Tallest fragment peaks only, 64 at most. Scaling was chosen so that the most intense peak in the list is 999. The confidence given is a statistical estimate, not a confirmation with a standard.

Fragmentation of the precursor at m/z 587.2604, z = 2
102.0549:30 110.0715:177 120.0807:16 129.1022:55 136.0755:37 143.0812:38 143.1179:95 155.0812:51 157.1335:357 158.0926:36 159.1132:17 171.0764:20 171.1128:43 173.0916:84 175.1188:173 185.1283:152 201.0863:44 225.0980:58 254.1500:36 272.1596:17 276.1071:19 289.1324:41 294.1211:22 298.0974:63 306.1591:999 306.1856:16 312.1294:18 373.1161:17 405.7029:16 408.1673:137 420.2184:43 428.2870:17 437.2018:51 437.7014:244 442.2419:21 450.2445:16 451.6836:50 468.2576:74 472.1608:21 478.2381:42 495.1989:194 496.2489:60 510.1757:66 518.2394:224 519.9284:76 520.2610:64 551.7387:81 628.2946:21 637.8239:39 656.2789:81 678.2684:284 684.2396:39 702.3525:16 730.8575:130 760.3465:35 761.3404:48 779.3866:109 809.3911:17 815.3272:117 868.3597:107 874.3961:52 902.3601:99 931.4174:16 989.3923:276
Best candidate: ALSSHC[+57.0215]PDMR - 99%
Molecular formula: C46H76N16O16S2
Theoretical neutral mass: 1172.5067 Da
Mass error: -0.4 ppm
Explained intensity: 71%
Protein match: Beta-1,4-glucuronyltransferase 1 (B4GAT1, O43505)
Species: Homo sapiens
Cleavage: one end was not made by the enzyme
Stretches of unproven order: P7-D8
What each peak is:
110.0715 Imm-H
157.1335 a2
158.0926 y1-NH3
175.1188 y1
185.1283 b2
225.0980 internal-SH
254.1500 b3-H2O
272.1596 b3
289.1324 y2-NH3
294.1211 internal-SSH-H2O
298.0974 internal-HC[+57.0215]
306.1591 y2
312.1294 internal-SSH
373.1161 internal-C[+57.0215]PD
408.1673 y6^2+
451.6836 y7^2+
468.2576 a5
472.1608 internal-SSHC[+57.0215]
478.2381 b5-H2O
495.1989 y8^2+
496.2489 b5
510.1757 internal-HC[+57.0215]PD
518.2394 y4
551.7387 y9^2+
656.2789 b6
678.2684 y5
815.3272 y6
868.3597 b8
902.3601 y7
989.3923 y8

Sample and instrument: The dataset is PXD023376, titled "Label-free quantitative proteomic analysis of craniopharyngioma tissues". organism=Homo sapiens. Sample conditions: material: tumor tissue; clinical group: adamantinomatous craniopharyngioma. The enzyme used for digestion was trypsin. Spectra were recorded on Q Exactive Plus using HCD fragmentation.